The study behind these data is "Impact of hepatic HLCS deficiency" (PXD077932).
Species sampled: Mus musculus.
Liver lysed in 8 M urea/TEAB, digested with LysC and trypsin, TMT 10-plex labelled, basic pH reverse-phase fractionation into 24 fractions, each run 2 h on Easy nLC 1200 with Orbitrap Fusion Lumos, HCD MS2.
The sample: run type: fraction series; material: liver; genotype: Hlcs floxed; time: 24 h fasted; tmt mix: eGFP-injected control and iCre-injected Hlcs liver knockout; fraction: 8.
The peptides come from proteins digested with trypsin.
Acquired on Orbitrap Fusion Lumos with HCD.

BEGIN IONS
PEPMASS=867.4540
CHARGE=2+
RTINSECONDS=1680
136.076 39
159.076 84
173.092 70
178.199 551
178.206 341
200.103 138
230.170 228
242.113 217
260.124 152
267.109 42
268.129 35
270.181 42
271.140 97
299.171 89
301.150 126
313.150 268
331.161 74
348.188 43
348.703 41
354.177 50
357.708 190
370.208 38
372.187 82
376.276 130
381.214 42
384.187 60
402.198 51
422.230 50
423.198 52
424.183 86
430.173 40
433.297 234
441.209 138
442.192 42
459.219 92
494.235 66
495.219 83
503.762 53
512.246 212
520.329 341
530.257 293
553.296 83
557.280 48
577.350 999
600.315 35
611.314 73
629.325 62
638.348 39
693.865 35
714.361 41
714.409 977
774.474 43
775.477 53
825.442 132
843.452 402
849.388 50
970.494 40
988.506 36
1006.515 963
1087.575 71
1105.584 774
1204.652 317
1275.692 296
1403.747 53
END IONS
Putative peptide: SATAQAVVYEHGSGK[TMT6plex] - very high, 99%
PTMs: a TMT 6/10/11-plex tag on K15
Theoretical neutral mass: 1732.8947 Da
Intensity explained: 81%
Bond coverage: 13 of 14
Protein match: Small ribosomal subunit protein uS9m (Mrps9, Q9D7N3)
Protein positions: 272-286
Species: Mus musculus
Residues whose order the peaks leave open: S1-A2
Interpreted peaks: Y immonium = 136.076 | b(2) = 159.076 | AT internal = 173.092 | AQ internal = 200.103 | tag ion = 230.170 | b(3)-H2O = 242.113 | b(3) = 260.124 | EH internal = 267.109 | AVV internal = 270.181 | AQA internal = 271.140 | QAV internal = 299.171 | TAQ internal = 301.150 | b(4)-H2O = 313.150 | b(4) = 331.161 | AQAV internal = 370.208 | ATAQ internal = 372.187 | y(1) = 376.276 | YEH internal = 430.173 | y(2) = 433.297 | b(5)-H2O = 441.209 | b(5)-NH3 = 442.192 | b(5) = 459.219 | y(7)++ = 503.762 | b(6)-H2O = 512.246 | y(3) = 520.329 | b(6) = 530.257 | y(8)++ = 553.296 | y(4) = 577.350 | b(7)-H2O = 611.314 | b(7) = 629.325 | y(10)++ = 638.348 | y(11)-NH3++ = 693.865 | y(5) = 714.409 | y(6)-H2O = 825.442 | y(6) = 843.452 | y(7)-H2O = 988.506 | y(7) = 1006.515 | y(8)-H2O = 1087.575 | y(8) = 1105.584 | y(9) = 1204.652 | y(10) = 1275.692 | y(11) = 1403.747